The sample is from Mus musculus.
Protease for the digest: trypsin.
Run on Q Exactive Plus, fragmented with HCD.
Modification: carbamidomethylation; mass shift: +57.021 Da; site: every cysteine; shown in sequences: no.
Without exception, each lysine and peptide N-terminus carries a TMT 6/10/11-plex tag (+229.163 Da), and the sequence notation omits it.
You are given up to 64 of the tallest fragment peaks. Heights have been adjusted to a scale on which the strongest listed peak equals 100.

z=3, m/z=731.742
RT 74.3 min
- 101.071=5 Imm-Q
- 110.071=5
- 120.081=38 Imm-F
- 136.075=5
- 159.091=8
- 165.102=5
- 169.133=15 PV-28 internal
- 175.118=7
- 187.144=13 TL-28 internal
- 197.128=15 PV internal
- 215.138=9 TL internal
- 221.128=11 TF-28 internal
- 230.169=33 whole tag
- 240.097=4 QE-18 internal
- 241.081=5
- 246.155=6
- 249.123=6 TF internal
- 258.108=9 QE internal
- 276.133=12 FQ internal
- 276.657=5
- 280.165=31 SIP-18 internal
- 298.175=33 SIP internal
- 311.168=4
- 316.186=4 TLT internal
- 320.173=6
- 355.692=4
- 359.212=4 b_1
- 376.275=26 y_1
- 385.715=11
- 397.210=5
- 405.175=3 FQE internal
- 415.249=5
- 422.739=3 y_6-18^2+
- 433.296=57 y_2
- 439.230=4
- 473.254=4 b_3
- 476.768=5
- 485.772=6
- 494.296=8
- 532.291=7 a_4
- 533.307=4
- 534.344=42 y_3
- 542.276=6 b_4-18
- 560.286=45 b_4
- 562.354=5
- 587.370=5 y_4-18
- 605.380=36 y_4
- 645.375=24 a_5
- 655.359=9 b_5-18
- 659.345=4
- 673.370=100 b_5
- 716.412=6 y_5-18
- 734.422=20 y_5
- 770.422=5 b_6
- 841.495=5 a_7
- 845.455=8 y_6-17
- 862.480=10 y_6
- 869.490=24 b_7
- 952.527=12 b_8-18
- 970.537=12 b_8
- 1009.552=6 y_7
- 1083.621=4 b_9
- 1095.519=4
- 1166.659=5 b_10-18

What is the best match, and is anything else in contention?
EGGSIPVTLTFQEATGK
Assignment confidence: almost certain

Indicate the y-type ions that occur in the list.
y1, y2, y3, y4, y5, y6 and y7.